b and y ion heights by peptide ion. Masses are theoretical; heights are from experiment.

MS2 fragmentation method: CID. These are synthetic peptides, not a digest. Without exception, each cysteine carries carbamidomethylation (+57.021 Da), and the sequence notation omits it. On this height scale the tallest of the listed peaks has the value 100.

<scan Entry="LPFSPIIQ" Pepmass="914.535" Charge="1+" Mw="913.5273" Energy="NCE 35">
<mz>260.160 358.213 445.245 470.297 542.297 557.329 655.381 704.398 768.465 801.451</mz>
<intensity>2.0 3.0 9.0 47.0 18.0 16.0 55.0 2.0 100.0 10.0</intensity>
<annotation>"y2+" "b3+" "b4+" "y4+" "b5+" "y5+" "b6+" "y6+" "b7+" "y7+"</annotation>
</scan>

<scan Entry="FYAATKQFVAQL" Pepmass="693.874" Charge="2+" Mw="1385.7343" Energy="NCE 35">
<mz>260.160 311.139 331.198 382.176 430.266 453.213 467.771 503.290 528.779 538.809 554.261 564.298 577.334 620.340 628.327 682.356 705.393 810.414 833.488 934.536 957.483 1005.573 1056.551 1076.610 1127.588</mz>
<intensity>8.0 10.0 15.0 9.0 6.0 6.0 1.0 4.0 8.0 9.0 6.0 7.0 6.0 9.0 100.0 6.0 2.0 7.0 9.0 16.0 18.0 10.0 61.0 16.0 34.0</intensity>
<annotation>"y2+" "b2+" "y3+" "b3+" "y4+" "b4+" "y8++" "y9++" "b9++" "y10++" "b5+" "b10++" "y5+" "y11++" "b11++" "b6+" "y6+" "b7+" "y7+" "y8+" "b8+" "y9+" "b9+" "y10+" "b10+"</annotation>
</scan>

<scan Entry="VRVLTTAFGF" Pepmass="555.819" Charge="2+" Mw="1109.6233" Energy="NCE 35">
<mz>166.086 223.108 256.177 355.245 370.176 371.235 441.213 444.769 468.329 473.279 506.285 542.261 569.377 670.425 741.462 756.393 855.461 888.530 945.552</mz>
<intensity>11.0 33.0 4.0 1.0 44.0 31.0 19.0 17.0 5.0 94.0 10.0 60.0 37.0 23.0 56.0 3.0 4.0 100.0 45.0</intensity>
<annotation>"y1+" "y2+" "b2+" "b3+" "y3+" "b7++" "y4+" "b8++" "b4+" "b9++" "y9++" "y5+" "b5+" "b6+" "b7+" "y7+" "y8+" "b8+" "b9+"</annotation>
</scan>

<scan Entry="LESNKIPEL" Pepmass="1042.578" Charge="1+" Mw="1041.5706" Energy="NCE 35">
<mz>330.166 444.209 572.304 685.388 782.441 800.451 911.483</mz>
<intensity>2.0 2.0 22.0 100.0 1.0 3.0 6.0</intensity>
<annotation>"b3+" "b4+" "b5+" "b6+" "b7+" "y7+" "b8+"</annotation>
</scan>

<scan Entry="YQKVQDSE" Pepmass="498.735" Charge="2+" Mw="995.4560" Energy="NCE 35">
<mz>148.060 235.092 292.129 350.119 381.693 417.204 420.224 425.209 478.178 519.293 577.246 647.351 705.341 762.378 833.400 849.410</mz>
<intensity>3.0 10.0 42.0 6.0 2.0 4.0 6.0 12.0 7.0 7.0 14.0 15.0 100.0 14.0 6.0 8.0</intensity>
<annotation>"y1+" "y2+" "b2+" "y3+" "b6++" "y7++" "b3+" "b7++" "y4+" "b4+" "y5+" "b5+" "y6+" "b6+" "y7+" "b7+"</annotation>
</scan>

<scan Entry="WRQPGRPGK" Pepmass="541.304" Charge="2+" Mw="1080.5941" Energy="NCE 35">
<mz>284.653 301.187 343.188 391.214 471.246 611.362 739.421 781.422</mz>
<intensity>14.3 28.6 57.1 100.0 28.6 71.4 57.1 14.3</intensity>
<annotation>"b4++" "y3+" "b2+" "b6++" "b3+" "y6+" "y7+" "b6+"</annotation>
</scan>

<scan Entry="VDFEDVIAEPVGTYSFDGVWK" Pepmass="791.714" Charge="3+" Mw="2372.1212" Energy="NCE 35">
<mz>245.145 333.192 362.171 432.261 489.282 491.214 501.240 551.764 580.275 604.309 606.241 678.335 705.309 742.856 751.377 778.375 818.393 834.917 838.409 884.451 889.430 941.965 1001.473 1006.486 1018.473 1080.020 1102.520 1115.526 1159.542 1214.594 1258.610 1271.615 1355.663 1372.663</mz>
<intensity>3.2 9.7 4.8 4.8 11.3 9.7 6.5 12.9 11.3 11.3 16.1 100.0 61.3 54.8 27.4 69.3 43.6 100.0 64.5 8.1 33.9 8.1 27.4 9.7 69.3 4.8 16.1 3.2 17.7 9.7 4.8 3.2 8.1 3.2</intensity>
<annotation>"y4++" "y2+" "b3+" "y3+" "y4+" "b4+" "y8++" "y9++" "y10++" "y5+" "b5+" "y12++" "b6+" "y13++" "y6+" "y14++" "b7+" "y15++" "y7+" "y16++" "b8+" "y17++" "y8+" "y18++" "b9+" "y19++" "y9+" "b10+" "y10+" "b11+" "y11+" "b12+" "y12+" "b13+"</annotation>
</scan>

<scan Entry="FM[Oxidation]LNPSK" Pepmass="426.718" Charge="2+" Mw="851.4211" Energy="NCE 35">
<mz>147.113 234.145 295.111 331.198 353.184 408.195 445.241 522.238 558.325 705.360 706.323</mz>
<intensity>4.0 2.0 34.0 25.0 6.0 12.0 16.0 13.0 100.0 13.0 10.0</intensity>
<annotation>"y1+" "y2+" "b2+" "y3+" "y6++" "b3+" "y4+" "b4+" "y5+" "y6+" "b6+"</annotation>
</scan>

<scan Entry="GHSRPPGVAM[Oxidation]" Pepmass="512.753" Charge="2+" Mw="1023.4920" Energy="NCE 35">
<mz>166.053 195.088 237.090 282.120 372.197 394.712 430.230 438.221 484.243 490.233 535.274 587.286 689.348 743.387 788.416 830.419 859.453</mz>
<intensity>29.0 55.3 34.2 10.5 5.3 10.5 63.1 68.4 7.9 7.9 2.6 63.1 5.3 36.8 57.9 100.0 57.9</intensity>
<annotation>"y1+" "b2+" "y2+" "b3+" "y7++" "b8++" "b9++" "b4+" "y9++" "y5+" "b5+" "y6+" "b7+" "y7+" "b8+" "y8+" "b9+"</annotation>
</scan>

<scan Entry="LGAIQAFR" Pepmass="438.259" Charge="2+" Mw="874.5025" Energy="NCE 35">
<mz>171.113 175.119 242.150 261.145 317.687 322.187 353.206 355.234 381.716 393.224 483.293 521.283 554.330 634.367 701.398 705.404 762.426</mz>
<intensity>16.0 7.0 34.0 4.0 6.0 18.0 17.0 21.0 8.0 38.0 10.0 100.0 7.0 33.0 6.0 27.0 26.0</intensity>
<annotation>"b2+" "y1+" "b3+" "y4++" "y5++" "y2+" "y6++" "b4+" "y7++" "y3+" "b5+" "y4+" "b6+" "y5+" "b7+" "y6+" "y7+"</annotation>
</scan>

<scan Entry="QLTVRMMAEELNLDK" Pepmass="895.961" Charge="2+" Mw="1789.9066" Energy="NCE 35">
<mz>262.140 343.198 375.224 489.267 595.289 598.367 602.351 651.831 708.852 729.408 731.393 765.394 775.389 822.908 831.931 860.436 931.473 1060.528 1062.514 1189.570 1193.554 1302.654 1416.697 1529.781 1549.771 1644.808</mz>
<intensity>10.5 5.3 26.3 31.6 15.8 10.5 47.4 10.5 15.8 15.8 57.9 31.6 21.1 31.6 36.8 68.4 47.4 73.7 21.1 100.0 15.8 57.9 36.8 42.1 5.3 42.1</intensity>
<annotation>"y2+" "b3+" "y3+" "y4+" "b10++" "b5+" "y5+" "b11++" "b12++" "b6+" "y6+" "b13++" "y13++" "b14++" "y14++" "y7+" "y8+" "b9+" "y9+" "b10+" "y10+" "b11+" "b12+" "b13+" "y13+" "b14+"</annotation>
</scan>

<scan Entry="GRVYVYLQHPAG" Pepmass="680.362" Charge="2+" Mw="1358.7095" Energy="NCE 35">
<mz>244.129 381.188 426.242 442.735 476.262 490.272 509.247 524.267 558.801 573.801 575.330 607.327 622.331 642.846 651.851 738.393 785.394 851.477 884.462 979.536 1047.526 1116.595 1146.594</mz>
<intensity>26.0 6.0 3.0 5.0 6.0 6.0 10.0 2.0 61.0 14.0 11.0 26.0 9.0 68.0 5.0 11.0 10.0 16.0 4.0 75.0 2.0 100.0 4.0</intensity>
<annotation>"y3+" "y4+" "b7++" "y8++" "b4+" "b8++" "y5+" "y9++" "b9++" "y10++" "b5+" "b10++" "y6+" "b11++" "y11++" "b6+" "y7+" "b7+" "y8+" "b8+" "y9+" "b9+" "y10+"</annotation>
</scan>